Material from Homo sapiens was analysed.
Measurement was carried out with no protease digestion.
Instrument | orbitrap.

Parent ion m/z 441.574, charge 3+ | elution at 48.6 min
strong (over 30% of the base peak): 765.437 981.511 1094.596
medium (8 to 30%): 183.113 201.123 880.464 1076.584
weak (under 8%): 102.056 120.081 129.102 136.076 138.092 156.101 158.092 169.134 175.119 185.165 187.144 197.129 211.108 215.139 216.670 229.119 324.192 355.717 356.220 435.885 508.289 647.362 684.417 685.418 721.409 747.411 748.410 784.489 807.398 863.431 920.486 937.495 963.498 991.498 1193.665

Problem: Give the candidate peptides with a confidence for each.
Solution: EVLTDTRGLYR
P(correct): 0.99

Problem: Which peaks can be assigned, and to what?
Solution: 175.119 (y1), 508.289 (y4), 765.437 (y6), 880.464 (y7), 981.511 (y8), 1094.596 (y9), 1193.665 (y10), 229.119 (b2), 158.092 (y1-NH3), 647.362 (y5-NH3), 748.410 (y6-NH3), 863.431 (y7-NH3), 963.498 (y8-H2O), 1076.584 (y9-H2O), 211.108 (b2-H2O), 324.192 (b3-H2O), 102.056 (a1), 201.123 (a2), 187.144 (internal LT-CO), 197.129 (internal LT-H2O), 215.139 (internal LT), 136.076 (immonium Y)

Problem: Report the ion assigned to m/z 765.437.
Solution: The m/z 765.437 peak is y6, meaning the last 6 residues (TRGLYR), charge 1+.

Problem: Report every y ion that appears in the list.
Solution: y1, y4, y6, y7, y8, y9 and y10.

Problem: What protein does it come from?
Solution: Proline-rich protein 7 (PRR7, Q8TB68), residues 168 to 178.